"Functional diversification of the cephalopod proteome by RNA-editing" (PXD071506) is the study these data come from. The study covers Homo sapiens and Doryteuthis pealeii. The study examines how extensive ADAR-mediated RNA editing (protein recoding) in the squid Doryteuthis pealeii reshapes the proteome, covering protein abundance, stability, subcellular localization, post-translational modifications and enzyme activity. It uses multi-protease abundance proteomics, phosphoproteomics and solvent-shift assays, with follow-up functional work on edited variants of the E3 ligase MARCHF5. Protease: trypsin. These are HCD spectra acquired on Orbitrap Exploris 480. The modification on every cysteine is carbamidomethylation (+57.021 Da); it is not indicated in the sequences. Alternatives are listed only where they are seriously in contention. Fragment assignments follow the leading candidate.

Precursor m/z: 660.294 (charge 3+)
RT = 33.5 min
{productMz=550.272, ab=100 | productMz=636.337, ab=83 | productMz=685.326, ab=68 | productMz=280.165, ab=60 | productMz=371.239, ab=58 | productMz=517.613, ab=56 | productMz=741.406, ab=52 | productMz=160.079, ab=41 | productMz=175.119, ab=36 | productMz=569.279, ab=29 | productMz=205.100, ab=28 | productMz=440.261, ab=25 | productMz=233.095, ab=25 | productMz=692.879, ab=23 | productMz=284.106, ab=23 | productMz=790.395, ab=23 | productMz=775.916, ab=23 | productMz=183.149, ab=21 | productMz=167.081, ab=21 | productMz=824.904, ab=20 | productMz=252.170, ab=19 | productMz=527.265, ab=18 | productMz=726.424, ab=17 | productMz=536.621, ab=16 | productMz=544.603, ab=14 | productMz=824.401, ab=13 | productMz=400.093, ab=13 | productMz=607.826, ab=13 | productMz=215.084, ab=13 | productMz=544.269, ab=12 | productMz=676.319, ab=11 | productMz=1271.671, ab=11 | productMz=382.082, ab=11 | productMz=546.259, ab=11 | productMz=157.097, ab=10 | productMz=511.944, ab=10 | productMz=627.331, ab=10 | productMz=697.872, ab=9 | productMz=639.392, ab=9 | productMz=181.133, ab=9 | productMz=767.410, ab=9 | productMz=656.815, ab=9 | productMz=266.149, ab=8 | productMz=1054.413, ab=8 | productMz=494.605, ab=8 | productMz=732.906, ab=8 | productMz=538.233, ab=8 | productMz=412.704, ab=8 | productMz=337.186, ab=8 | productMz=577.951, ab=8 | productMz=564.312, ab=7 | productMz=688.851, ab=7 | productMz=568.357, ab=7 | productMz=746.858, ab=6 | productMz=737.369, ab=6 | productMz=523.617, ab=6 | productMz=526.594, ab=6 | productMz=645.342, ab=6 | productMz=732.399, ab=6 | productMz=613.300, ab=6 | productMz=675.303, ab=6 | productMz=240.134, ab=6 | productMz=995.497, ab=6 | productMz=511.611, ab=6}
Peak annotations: 175.119 y1 | 371.239 y3 | 538.233 y4 | 737.369 y6 | 824.401 y7 | 412.704 y7++ | 613.300 y11++ | 656.815 y12++ | 685.326 y13++ | 790.395 y15++ | 527.265 y15+++ | 233.095 b2 | 400.093 b3 | 440.261 y4-H3PO4 | 568.357 y5-H3PO4 | 639.392 y6-H3PO4 | 726.424 y7-H3PO4 | 564.312 y11-H3PO4++ | 607.826 y12-H3PO4++ | 1271.671 y13-H3PO4 | 636.337 y13-H3PO4++ | 676.319 y13-H2O++ | 692.879 y14-H3PO4++ | 741.406 y15-H3PO4++ | 824.904 y16-H3PO4++ | 215.084 b2-H2O | 382.082 b3-H2O | 569.279 b6-H3PO4 | 205.100 a2
Candidate: MTS(ph)PIGSGSEKSAKS(ph)PVR (99%)
PTMs: phosphorylation on S3 and phosphorylation on S15; Explained intensity: 53%; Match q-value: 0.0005; Precursor neutral mass: 1977.860 Da; Residues whose order the peaks leave open: M1-T2, P4-I5, G8-K11, A13-K14, P16-V17